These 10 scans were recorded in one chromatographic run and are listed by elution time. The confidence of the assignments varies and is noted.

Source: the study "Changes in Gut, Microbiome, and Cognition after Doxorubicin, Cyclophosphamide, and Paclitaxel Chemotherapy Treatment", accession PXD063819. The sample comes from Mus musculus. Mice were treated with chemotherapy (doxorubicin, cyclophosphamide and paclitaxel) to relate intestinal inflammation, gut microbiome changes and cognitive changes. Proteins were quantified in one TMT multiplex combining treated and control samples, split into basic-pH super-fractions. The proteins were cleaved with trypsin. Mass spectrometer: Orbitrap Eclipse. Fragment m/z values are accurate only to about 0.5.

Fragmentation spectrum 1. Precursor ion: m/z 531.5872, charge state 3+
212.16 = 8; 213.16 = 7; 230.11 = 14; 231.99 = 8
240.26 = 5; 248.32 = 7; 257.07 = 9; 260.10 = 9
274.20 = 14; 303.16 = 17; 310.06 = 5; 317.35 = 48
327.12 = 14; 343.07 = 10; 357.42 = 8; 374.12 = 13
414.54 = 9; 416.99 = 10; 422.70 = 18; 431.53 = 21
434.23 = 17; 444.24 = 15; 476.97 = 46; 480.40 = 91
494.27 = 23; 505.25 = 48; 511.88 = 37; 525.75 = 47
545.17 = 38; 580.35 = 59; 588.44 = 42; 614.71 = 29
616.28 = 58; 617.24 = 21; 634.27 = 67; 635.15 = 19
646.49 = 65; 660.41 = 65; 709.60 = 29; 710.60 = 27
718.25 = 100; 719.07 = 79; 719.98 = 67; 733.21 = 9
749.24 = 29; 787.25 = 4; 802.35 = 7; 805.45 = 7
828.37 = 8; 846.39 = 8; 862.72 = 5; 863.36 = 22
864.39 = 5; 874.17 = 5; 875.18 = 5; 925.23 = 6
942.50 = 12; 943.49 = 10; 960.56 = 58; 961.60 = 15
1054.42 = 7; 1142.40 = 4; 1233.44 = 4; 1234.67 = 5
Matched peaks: 274.20 = y2 +VR, 434.23 = y3 +C[+57.0215], 505.25 = y4 +A, 634.27 = y5 +E, 749.24 = y6 +D, 863.36 = y7 +N, 960.56 = y8 +P, 422.70 = b5^2, 480.40 = b6^2 +D, 545.17 = b7^2 +E, 580.35 = b8^2 +A, 660.41 = b9^2 +C[+57.0215], 257.07 = y2-NH3, 846.39 = y7-NH3, 317.35 = b1 or b3^2, 942.50 = y8-H2O or b6-NH3, 525.75 = precursor-H2O^3, 635.15 = y5 iso1, 864.39 = y7 iso1, 961.60 = y8 iso1
Matches:
1. [+229.1629]-SC[+57.0215]RPNDEAC[+57.0215]VR: 99%

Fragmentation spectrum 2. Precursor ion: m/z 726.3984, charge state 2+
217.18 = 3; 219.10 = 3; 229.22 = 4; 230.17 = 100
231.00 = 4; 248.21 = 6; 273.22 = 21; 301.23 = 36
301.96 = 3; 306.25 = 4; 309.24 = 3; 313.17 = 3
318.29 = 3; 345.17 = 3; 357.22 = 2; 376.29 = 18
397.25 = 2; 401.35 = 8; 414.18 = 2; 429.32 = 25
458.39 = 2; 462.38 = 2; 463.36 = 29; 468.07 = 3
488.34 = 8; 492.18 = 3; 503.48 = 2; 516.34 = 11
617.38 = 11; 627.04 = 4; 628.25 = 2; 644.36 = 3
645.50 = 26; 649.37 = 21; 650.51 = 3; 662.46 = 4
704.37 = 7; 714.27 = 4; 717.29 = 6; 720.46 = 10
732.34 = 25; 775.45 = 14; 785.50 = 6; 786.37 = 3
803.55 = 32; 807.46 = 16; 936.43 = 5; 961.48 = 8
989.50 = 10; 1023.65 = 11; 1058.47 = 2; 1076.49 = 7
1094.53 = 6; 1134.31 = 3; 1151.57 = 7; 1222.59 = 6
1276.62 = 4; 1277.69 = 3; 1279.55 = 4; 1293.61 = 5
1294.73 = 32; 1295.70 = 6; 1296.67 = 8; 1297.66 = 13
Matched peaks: 376.29 = y1 +K[+229.1629], 463.36 = y2 +S, 649.37 = y3 +W, 720.46 = y4 +A, 807.46 = y5 +S, 936.43 = y6 +E, 1023.65 = y7 +S, 1151.57 = y8 +Q, 301.23 = b1 +[+229.1629]-A, 429.32 = b2 +Q, 516.34 = b3 +S, 645.50 = b4 +E, 732.34 = b5 +S, 803.55 = b6 +A, 989.50 = b7 +W, 1076.49 = b8 +S, 785.50 = b6-H2O, 1058.47 = b8-H2O, 273.22 = a1, 401.35 = a2, 488.34 = a3, 617.38 = a4, 704.37 = a5, 775.45 = a6, 961.48 = a7, 650.51 = y3 iso1
Matches:
1. [+229.1629]-AQSESAWSK[+229.1629]: 99%

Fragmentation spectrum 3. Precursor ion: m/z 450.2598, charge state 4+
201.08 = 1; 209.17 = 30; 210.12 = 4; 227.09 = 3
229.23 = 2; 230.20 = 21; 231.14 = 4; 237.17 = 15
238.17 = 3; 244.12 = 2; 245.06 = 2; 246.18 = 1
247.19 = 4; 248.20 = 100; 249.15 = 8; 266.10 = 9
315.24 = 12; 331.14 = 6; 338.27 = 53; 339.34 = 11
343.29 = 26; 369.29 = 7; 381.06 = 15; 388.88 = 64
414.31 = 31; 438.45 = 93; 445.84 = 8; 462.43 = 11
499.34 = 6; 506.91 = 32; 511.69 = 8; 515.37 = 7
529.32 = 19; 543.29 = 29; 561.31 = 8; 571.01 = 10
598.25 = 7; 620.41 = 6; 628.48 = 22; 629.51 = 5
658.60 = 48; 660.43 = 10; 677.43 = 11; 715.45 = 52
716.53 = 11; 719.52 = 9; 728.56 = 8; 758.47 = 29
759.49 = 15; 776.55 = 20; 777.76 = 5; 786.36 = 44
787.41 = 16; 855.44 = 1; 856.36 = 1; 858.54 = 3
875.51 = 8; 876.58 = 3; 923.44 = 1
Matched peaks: 658.60 = y6, 786.36 = y8 +GA, 462.43 = y9^2 +H, 511.69 = y10^2 +V, 598.25 = y12^2 +AT, 776.55 = b5, 388.88 = b5^2, 875.51 = b6 +V, 438.45 = b6^2, 506.91 = b7^2 +H, 571.01 = b9^2 +GA, 758.47 = b5-H2O, 858.54 = b6-NH3, 445.84 = precursor-H2O^4, 759.49 = b5-H2O iso1, 787.41 = y8 iso1, 876.58 = b6 iso1
Matches:
1. [+229.1629]-NYPATVHGALLSGLR: 90%

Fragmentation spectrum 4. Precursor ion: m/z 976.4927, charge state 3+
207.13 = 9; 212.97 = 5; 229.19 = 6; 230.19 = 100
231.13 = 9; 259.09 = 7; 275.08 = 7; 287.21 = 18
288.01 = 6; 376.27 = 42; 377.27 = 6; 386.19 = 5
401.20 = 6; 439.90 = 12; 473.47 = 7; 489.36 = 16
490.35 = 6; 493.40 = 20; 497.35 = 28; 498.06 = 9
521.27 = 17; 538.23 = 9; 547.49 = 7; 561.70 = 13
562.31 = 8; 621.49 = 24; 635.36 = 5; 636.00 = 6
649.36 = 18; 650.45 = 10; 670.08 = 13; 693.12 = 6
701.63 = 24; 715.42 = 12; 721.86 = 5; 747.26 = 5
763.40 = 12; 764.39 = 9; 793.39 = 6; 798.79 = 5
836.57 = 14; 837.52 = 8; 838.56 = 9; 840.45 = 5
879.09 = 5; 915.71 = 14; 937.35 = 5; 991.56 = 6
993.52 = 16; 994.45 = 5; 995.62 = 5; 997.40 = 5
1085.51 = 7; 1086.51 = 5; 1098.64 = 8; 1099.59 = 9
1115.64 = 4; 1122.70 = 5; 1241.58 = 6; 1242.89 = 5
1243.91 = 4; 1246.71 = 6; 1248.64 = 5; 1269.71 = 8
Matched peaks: 376.27 = y1 +K[+229.1629], 489.36 = y2 +L, 649.36 = y3 +C[+57.0215], 763.40 = y4 +N, 997.40 = y6 +SF, 1098.64 = y7 +T, 701.63 = y10^2 +STD, 287.21 = b1 +[+229.1629]-G, 521.27 = b3 +PH, 439.90 = b4^2 +K[+229.1629], 993.52 = b5 +D, 497.35 = b5^2, 1122.70 = b6 +E, 561.70 = b6^2, 1269.71 = b7 +F, 635.36 = b7^2, 715.42 = b8^2 +C[+57.0215], 915.71 = b12^2, 259.09 = a1, 377.27 = y1 iso1, 490.35 = y2 iso1, 650.45 = y3 iso1, 994.45 = b5 iso1
Matches:
1. [+229.1629]-GPHK[+229.1629]DEFC[+57.0215]PSTDTSFNC[+57.0215]LK[+229.1629]: 99%

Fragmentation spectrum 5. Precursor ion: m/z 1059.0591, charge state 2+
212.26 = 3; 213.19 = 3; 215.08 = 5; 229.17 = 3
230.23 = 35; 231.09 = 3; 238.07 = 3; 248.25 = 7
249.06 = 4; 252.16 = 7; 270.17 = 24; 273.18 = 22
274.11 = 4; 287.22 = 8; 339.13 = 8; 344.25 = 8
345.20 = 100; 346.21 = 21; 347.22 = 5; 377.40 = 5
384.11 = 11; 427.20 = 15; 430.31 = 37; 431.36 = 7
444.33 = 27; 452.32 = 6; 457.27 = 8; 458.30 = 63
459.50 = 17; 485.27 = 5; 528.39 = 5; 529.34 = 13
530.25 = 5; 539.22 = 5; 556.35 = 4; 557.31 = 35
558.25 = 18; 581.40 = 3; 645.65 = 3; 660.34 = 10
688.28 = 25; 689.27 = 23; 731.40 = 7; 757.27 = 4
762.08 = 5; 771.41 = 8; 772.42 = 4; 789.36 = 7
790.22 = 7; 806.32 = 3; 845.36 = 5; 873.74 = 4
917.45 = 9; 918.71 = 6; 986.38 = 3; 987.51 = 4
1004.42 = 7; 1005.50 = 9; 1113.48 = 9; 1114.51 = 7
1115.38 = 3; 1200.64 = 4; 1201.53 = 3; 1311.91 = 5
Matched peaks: 444.33 = y4, 731.40 = y7 +SVT, 1113.48 = y11, 1200.64 = y12 +S, 345.20 = b1 +[+229.1629]-D, 458.30 = b2 +I, 557.31 = b3 +V, 688.28 = b4 +M, 789.36 = b5 +T, 917.45 = b6 +Q, 1004.42 = b7 +S, 273.18 = y2-NH3, 427.20 = y4-NH3, 539.22 = b3-H2O, 771.41 = b5-H2O, 987.51 = b7-NH3, 430.31 = a2, 529.34 = a3, 660.34 = a4, 772.42 = b5-H2O iso1, 1114.51 = y11 iso1, 1201.53 = y12 iso1
Matches:
1. [+229.1629]-DIVMTQSPATLSVTPGDR: 99%

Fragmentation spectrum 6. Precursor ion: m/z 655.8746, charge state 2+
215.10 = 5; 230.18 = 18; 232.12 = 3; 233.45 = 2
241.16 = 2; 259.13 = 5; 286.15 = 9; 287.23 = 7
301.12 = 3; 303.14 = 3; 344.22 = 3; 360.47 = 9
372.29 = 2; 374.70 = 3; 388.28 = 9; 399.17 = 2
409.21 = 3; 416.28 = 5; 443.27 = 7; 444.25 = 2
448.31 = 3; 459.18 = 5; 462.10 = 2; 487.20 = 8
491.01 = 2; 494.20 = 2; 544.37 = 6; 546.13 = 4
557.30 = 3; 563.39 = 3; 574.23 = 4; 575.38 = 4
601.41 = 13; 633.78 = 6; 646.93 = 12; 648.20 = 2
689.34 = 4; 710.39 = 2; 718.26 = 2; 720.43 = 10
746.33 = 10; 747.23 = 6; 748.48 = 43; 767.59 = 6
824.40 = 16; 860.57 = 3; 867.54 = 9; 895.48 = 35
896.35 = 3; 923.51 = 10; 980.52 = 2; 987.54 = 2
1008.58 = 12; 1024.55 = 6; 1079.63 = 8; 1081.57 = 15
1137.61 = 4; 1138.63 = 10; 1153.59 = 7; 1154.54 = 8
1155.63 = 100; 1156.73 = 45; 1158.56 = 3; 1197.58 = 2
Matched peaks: 232.12 = y2 +GR, 303.14 = y3 +A, 416.28 = y4 +L, 563.39 = y5 +F, 710.39 = y6 +F, 767.59 = y7 +G, 824.40 = y8 +G, 923.51 = y9 +V, 1024.55 = y10 +T, 287.23 = b1 +[+229.1629]-G, 388.28 = b2 +T, 487.20 = b3 +V, 544.37 = b4 +G, 601.41 = b5 +G, 748.48 = b6 +F, 895.48 = b7 +F, 1008.58 = b8 +L, 1079.63 = b9 +A, 215.10 = y2-NH3, 286.15 = y3-NH3, 399.17 = y4-NH3, 259.13 = a1, 720.43 = a6, 867.54 = a7, 646.93 = precursor-H2O^2, 896.35 = b7 iso1
Matches:
1. [+229.1629]-GTVGGFFLAGR: 99%

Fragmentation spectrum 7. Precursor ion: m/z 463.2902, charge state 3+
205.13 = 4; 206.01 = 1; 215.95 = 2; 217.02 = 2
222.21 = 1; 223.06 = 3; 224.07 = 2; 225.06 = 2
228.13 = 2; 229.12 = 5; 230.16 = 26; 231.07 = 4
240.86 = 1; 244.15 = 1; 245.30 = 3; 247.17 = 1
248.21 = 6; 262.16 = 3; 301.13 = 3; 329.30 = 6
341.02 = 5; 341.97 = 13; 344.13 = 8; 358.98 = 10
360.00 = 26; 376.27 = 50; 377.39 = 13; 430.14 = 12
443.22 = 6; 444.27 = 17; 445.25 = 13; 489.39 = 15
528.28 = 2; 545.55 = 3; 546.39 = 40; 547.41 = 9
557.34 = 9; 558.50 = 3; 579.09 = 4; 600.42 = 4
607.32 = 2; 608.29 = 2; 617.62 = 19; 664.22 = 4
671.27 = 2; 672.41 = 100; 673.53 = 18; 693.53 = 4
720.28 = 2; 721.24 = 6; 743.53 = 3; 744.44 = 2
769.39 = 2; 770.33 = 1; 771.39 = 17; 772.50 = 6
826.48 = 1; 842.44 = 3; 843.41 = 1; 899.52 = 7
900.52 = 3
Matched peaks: 376.27 = y1 +K[+229.1629], 489.39 = y2 +L, 245.30 = y2^2, 546.39 = y3 +G, 358.98 = y5^2 +VA, 329.30 = b1 +[+229.1629]-V, 444.27 = b2 +D, 557.34 = b3 +L, 672.41 = b4 +D, 771.39 = b5 +V, 842.44 = b6 +A, 899.52 = b7 +G, 600.42 = y4-NH3, 377.39 = y1 iso1, 547.41 = y3 iso1, 558.50 = b3 iso1, 673.53 = b4 iso1, 772.50 = b5 iso1, 843.41 = b6 iso1, 900.52 = b7 iso1
Matches:
1. [+229.1629]-VDLDVAGLK[+229.1629]: 99%

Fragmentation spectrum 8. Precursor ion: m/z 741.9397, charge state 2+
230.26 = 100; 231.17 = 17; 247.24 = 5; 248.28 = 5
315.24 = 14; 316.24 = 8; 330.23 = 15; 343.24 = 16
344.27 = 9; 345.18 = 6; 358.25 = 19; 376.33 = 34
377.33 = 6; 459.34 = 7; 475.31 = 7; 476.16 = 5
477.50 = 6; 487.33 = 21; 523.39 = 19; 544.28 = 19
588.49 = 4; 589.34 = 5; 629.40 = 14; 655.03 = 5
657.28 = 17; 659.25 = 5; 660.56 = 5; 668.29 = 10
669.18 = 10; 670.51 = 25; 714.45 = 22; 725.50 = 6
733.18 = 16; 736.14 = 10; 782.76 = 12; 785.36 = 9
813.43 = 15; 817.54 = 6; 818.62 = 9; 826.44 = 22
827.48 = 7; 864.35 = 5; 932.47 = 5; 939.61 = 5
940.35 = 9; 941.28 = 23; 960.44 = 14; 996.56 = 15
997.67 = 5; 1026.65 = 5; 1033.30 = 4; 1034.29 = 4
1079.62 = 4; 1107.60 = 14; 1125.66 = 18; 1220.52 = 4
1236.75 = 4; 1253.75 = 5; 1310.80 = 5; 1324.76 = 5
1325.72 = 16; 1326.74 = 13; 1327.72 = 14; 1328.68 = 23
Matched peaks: 376.33 = y1 +K[+229.1629], 523.39 = y2 +F, 670.51 = y3 +F, 826.44 = y5 +GV, 939.61 = y6 +I, 996.56 = y7 +G, 1125.66 = y8 +E, 358.25 = b1 +[+229.1629]-Q, 487.33 = b2 +E, 544.28 = b3 +G, 657.28 = b4 +I, 714.45 = b5 +G, 813.43 = b6 +V, 960.44 = b7 +F, 1107.60 = b8 +F, 330.23 = a1, 459.34 = a2, 629.40 = a4, 932.47 = a7, 1079.62 = a8, 733.18 = precursor-H2O^2, 377.33 = y1 iso1, 827.48 = y5 iso1, 997.67 = y7 iso1
Matches:
1. [+229.1629]-QEGIGVFFK[+229.1629]: 99%

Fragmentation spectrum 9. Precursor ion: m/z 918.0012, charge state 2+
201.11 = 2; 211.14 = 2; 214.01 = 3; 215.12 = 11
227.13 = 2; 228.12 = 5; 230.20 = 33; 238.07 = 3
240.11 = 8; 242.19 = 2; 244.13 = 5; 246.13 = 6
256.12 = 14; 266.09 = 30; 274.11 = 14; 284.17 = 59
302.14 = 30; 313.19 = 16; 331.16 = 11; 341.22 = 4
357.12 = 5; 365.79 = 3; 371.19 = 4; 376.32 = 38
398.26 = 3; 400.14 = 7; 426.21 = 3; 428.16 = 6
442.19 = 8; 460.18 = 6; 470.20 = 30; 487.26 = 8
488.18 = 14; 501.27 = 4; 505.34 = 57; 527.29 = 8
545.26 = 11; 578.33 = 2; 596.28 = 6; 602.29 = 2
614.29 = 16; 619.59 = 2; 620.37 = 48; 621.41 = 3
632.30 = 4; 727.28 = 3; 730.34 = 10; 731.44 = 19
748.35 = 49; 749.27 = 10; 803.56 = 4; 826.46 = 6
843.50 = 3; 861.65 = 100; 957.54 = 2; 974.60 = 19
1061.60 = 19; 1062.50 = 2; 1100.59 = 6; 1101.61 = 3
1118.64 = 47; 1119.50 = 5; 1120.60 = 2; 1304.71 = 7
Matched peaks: 331.16 = y2 +RR, 487.26 = y8^2, 620.37 = b4, 1304.71 = b10, 313.19 = y2-H2O, 426.21 = y3-H2O, 826.46 = y7-H2O, 731.44 = b5-H2O, 621.41 = b4 iso1
Matches:
1. [+229.1629]-SMTAELEELASIRR: 75%

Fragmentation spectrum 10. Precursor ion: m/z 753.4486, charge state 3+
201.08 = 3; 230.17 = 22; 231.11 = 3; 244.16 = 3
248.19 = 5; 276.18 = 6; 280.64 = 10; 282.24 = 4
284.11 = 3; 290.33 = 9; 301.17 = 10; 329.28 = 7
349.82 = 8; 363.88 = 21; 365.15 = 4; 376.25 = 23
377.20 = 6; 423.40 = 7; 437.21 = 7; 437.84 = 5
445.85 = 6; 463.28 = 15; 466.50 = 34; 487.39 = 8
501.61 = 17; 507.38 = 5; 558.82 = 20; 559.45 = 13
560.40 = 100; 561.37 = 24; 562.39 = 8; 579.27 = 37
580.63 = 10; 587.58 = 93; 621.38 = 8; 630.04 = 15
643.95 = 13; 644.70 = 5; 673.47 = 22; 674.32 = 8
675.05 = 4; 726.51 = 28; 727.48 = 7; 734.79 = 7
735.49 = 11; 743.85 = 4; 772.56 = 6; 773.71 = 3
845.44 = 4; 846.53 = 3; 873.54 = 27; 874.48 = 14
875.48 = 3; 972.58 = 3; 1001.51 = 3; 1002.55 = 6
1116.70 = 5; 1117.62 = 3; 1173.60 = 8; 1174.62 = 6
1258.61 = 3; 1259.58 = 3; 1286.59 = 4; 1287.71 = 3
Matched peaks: 376.25 = y1 +K[+229.1629], 463.28 = y2 +S, 560.40 = y3 +P, 280.64 = y3^2, 673.47 = y4 +I, 772.56 = y5 +V, 972.58 = y7 +VT, 329.28 = b1 +[+229.1629]-V, 466.50 = b2 +H, 579.27 = b3 +I, 290.33 = b3^2, 726.51 = b4 +F, 363.88 = b4^2, 1001.51 = b6 +FQ, 501.61 = b6^2, 1116.70 = b7 +D, 558.82 = b7^2, 1173.60 = b8 +G, 587.58 = b8^2, 1286.59 = b9 +L, 643.95 = b9^2, 743.85 = b11^2 +VT, 301.17 = a1, 873.54 = y6 or b5, 377.20 = y1 iso1, 674.32 = y4 iso1, 727.48 = b4 iso1, 773.71 = y5 iso1, 1117.62 = b7 iso1, 1174.62 = b8 iso1, 1287.71 = b9 iso1
Matches:
1. [+229.1629]-VHIFFQDGLVTVIPSK[+229.1629]: 99%